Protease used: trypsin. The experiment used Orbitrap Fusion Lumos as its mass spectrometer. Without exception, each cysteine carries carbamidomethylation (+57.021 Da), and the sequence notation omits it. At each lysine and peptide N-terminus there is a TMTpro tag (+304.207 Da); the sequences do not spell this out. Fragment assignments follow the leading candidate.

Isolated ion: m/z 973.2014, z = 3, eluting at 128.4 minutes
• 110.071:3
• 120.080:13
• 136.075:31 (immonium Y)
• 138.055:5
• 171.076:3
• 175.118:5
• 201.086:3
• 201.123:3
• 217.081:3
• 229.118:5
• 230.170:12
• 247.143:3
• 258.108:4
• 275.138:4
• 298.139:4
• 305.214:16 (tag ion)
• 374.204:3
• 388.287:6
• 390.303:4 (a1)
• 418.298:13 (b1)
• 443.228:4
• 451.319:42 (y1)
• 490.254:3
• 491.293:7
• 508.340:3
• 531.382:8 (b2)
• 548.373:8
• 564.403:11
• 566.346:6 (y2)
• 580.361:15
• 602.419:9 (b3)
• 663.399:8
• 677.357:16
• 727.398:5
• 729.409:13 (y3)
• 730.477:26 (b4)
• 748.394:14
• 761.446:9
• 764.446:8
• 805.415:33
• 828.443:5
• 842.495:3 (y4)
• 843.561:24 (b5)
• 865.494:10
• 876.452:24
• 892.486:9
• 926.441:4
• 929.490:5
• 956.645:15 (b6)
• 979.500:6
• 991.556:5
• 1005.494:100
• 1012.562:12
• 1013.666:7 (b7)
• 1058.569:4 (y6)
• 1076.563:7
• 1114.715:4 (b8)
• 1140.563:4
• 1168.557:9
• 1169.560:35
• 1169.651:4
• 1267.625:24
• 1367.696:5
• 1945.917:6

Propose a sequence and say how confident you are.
{"LLAQLLGTSEEDSVVDTIYDK": "99%"}
Probably co-isolated: WGEAGAEYVVESTGVFTTM(ox)EK/3 at m/z 972.49, with 580.361 (y2), 677.357 (b3), 727.398 (y3), 748.394 (b4), 805.415 (b5), 828.443 (y4), 876.452 (b6), 929.490 (y5), 1005.494 (b7), 1076.563 (y6), 1168.557 (b8), 1267.625 (b9)